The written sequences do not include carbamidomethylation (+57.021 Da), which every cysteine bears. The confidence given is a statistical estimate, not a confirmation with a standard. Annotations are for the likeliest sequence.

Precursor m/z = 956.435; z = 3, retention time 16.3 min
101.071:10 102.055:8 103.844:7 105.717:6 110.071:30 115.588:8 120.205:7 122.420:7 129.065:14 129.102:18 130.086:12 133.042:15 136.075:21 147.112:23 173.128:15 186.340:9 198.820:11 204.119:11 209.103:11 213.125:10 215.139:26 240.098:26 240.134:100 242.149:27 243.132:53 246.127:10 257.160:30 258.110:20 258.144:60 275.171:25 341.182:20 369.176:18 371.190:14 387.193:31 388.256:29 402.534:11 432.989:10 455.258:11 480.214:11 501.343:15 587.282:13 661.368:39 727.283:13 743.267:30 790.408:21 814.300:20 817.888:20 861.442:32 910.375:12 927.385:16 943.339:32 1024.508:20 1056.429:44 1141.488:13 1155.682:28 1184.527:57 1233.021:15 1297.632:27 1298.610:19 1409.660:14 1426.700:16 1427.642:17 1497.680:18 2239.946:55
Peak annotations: 147.112 -> y1; 275.171 -> y2; 388.256 -> y3; 501.343 -> y4; 661.368 -> y5; 790.408 -> y6; 861.442 -> y7; 1024.508 -> y8; 1184.527 -> y9; 1297.632 -> y10; 1497.680 -> y12; 817.888 -> y13²⁺; 2239.946 -> y18; 258.144 -> b3; 387.193 -> b4; 129.102 -> y1-H2O; 130.086 -> y1-NH3; 257.160 -> y2-H2O; 1409.660 -> y11-NH3; 240.134 -> b3-H2O; 369.176 -> b4-H2O; 209.103 -> internal HA; 215.139 -> internal LE-CO; 242.149 -> internal QL; 243.132 -> internal LE; 371.190 -> internal LEQ; 101.071 -> immonium Q; 102.055 -> immonium E; 110.071 -> immonium H; 133.042 -> immonium C(cam); 136.075 -> immonium Y
Best hit: GSLEQLSEEEMHAEICYAECLLQK (prob. 0.99)
Modified residues: only the fixed ones; Formula: C120H191N31O44S3; Monoisotopic mass: 2866.2823 Da; Share of listed intensity explained: 63%; Bond coverage: 15 of 23; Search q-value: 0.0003; Precursor neutral mass: 2866.283 Da; Order not shown by the fragments: G1-L3, Q5-L6, S7-M11, A13-E14

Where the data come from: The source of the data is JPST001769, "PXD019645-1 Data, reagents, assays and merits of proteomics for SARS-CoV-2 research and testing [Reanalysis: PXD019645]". For digestion, trypsin was used. Mass spectrometer: Orbitrap Fusion Lumos.